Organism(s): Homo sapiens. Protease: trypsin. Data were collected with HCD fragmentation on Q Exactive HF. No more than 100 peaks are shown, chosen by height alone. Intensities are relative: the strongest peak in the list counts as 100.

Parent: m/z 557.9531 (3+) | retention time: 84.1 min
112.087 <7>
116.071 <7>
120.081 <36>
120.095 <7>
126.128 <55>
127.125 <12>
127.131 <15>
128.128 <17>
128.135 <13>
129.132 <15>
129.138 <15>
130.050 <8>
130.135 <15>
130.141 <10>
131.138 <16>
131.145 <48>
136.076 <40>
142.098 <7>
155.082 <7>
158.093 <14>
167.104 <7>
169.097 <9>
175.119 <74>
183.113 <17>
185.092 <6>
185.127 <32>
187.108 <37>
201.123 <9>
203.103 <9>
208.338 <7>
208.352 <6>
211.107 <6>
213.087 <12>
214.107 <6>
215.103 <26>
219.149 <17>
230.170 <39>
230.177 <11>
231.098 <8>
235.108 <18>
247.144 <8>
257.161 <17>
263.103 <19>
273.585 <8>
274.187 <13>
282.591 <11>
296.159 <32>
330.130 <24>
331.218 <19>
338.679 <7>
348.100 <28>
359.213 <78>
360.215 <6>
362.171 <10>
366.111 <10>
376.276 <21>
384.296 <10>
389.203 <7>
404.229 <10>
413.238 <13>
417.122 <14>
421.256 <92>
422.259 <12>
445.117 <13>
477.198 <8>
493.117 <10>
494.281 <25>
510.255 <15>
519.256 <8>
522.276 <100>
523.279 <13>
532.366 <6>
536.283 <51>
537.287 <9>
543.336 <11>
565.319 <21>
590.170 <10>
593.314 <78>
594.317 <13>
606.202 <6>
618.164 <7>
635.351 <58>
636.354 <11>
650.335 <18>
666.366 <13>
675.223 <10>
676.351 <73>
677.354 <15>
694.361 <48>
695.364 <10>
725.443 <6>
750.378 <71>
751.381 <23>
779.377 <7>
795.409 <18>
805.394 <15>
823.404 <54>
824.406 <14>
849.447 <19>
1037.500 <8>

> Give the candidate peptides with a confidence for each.
(+229.16)-EYATEVDVDFVR
Estimated probability: 99%
Alternative assignments: none close

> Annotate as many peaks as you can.
112.087 is immonium R-NH3, 120.081 is immonium F, 126.128 is reporter ion, 127.125 is reporter ion, 127.131 is reporter ion, 128.128 is reporter ion, 128.135 is reporter ion, 129.132 is reporter ion, 129.138 is reporter ion, 130.135 is reporter ion, 130.141 is reporter ion, 131.138 is reporter ion, 131.145 is reporter ion, 136.076 is immonium Y, 158.093 is y_1-NH3, 175.119 is y_1, 187.108 is int(VD-CO), 203.103 is int(TE-CO), 213.087 is int(TE-H2O), 215.103 is int(VD), 219.149 is int(FV-CO), 230.170 is cleaved tag, 231.098 is int(TE), 235.108 is int(YA), 247.144 is int(FV), 257.161 is y_2-NH3, 263.103 is int(DF), 274.187 is y_2, 330.130 is int(DVD), 331.218 is a_1, 359.213 is b_1, 360.215 is b_1 iso1, 362.171 is int(VDF), 404.229 is y_3-NH3, 421.256 is y_3, 422.259 is y_3 iso1, 477.198 is int(DVDF), 494.281 is a_2, 519.256 is y_4-NH3, 522.276 is b_2, 523.279 is b_2 iso1, 536.283 is y_4, 537.287 is y_4 iso1, 565.319 is a_3, 593.314 is b_3, 594.317 is b_3 iso1, 635.351 is y_5, 636.354 is y_5 iso1, 666.366 is a_4, 676.351 is b_4-H2O, 677.354 is b_4-H2O iso1, 694.361 is b_4, 695.364 is b_4 iso1, 750.378 is y_6, 751.381 is y_6 iso1, 795.409 is a_5, 805.394 is b_5-H2O, 823.404 is b_5, 824.406 is b_5 iso1, 849.447 is y_7, 1037.500 is b_7

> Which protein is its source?
AP-1 complex subunit beta-1 (AP1B1, Q10567), residues 360 to 371 (not unique: other genes encoding it, 1).

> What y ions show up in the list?
y1, y2, y3, y4, y5, y6 and y7.

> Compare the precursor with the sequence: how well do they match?
The calculated value is m/z 557.9524, and the resulting error is +1.2 ppm.

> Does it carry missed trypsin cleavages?
No.